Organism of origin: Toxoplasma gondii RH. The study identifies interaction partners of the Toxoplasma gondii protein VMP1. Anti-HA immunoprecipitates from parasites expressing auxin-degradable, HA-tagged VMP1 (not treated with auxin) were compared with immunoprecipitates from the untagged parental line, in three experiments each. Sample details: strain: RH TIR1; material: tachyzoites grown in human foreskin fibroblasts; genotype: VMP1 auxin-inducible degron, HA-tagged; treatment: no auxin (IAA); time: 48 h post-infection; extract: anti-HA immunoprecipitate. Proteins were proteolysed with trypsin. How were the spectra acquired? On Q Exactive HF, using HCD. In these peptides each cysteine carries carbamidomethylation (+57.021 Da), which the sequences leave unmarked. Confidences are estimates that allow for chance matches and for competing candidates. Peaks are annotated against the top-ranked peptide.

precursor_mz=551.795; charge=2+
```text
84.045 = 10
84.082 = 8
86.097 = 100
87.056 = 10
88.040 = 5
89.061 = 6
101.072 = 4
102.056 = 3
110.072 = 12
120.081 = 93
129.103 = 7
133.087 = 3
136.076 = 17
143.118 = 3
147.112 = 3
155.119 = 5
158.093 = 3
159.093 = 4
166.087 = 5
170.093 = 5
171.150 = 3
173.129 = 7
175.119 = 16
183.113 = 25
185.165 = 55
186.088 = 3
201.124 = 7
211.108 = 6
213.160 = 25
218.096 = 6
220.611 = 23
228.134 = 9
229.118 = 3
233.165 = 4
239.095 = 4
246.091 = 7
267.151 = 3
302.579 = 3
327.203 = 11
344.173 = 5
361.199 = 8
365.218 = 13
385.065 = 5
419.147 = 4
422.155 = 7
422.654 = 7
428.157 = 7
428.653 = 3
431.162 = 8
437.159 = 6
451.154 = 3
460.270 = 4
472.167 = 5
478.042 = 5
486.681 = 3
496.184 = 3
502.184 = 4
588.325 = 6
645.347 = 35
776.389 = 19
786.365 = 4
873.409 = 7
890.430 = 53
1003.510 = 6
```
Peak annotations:
m/z 175.119: y1
m/z 361.199: y2
m/z 460.270: y3
m/z 588.325: y4
m/z 645.347: y5
m/z 776.389: y6
m/z 890.430: y7
m/z 1003.510: y8
m/z 213.160: b2
m/z 327.203: b3
m/z 158.093: y1-NH3
m/z 344.173: y2-NH3
m/z 873.409: y7-NH3
m/z 185.165: a2
m/z 186.088: internal-GQ
m/z 218.096: internal-NM-CO
m/z 228.134: internal-LN
m/z 246.091: internal-NM
m/z 84.045: immonium Q-NH3
m/z 86.097: immonium L/I
m/z 87.056: immonium N
m/z 101.072: immonium Q
m/z 159.093: immonium W
First choice: VLNMGQVWR, probability 99%
Modified residues: none; Intensity explained: 53%; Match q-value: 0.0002; Residues the ladder does not order: none